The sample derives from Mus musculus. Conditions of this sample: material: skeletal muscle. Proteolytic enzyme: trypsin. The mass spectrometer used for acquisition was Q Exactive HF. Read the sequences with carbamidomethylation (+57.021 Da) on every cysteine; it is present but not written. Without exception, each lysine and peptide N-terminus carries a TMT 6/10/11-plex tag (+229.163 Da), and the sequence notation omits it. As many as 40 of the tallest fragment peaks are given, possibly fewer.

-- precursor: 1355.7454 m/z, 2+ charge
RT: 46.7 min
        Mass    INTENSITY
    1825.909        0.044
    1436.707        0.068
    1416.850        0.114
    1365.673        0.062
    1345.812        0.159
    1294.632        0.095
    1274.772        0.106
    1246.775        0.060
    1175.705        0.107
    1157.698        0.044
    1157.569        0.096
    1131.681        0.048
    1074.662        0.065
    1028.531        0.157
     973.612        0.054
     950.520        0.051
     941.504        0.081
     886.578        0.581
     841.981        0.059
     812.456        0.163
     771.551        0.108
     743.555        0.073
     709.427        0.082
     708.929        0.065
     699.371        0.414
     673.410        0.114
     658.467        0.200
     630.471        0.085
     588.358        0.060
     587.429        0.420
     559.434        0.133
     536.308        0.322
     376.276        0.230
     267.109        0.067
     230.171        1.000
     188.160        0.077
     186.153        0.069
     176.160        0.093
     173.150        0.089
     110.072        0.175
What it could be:
  KALDSTTVAAHESEIYCK (confidence 99%)
Mods: only the fixed ones | Formula: C110[13C]12H199N26[15N]3O37S | Calculated monoisotopic mass: 2709.4616 Da | Mass error: +5.4 ppm | Intensity explained: 91% | Cleavages seen: 17 of 17 | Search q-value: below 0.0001 | Protein match: Cysteine and glycine-rich protein 3 (Csrp3, P50462) | Protein positions: 42-59 | Species: Mus musculus | Order taken from the database: none
Fragment assignments: Imm-H = 110.072, whole tag = 230.171, int(HE) = 267.109, y1 = 376.276, y2 = 536.308, a1 = 559.434, b1 = 587.429, a2 = 630.471, b2 = 658.467, b9++ = 673.410, y3 = 699.371, b10++ = 708.929, b10++ isotope = 709.427, a3 = 743.555, b3 = 771.551, y4 = 812.456, b12++ = 841.981, b4 = 886.578, y5 = 941.504, b5 = 973.612, y6 = 1028.531, b6 = 1074.662, y7 = 1157.569, b7-H2O = 1157.698, b7 = 1175.705, a8 = 1246.775, b8 = 1274.772, y8 = 1294.632, b9 = 1345.812, y9 = 1365.673, b10 = 1416.850, y10 = 1436.707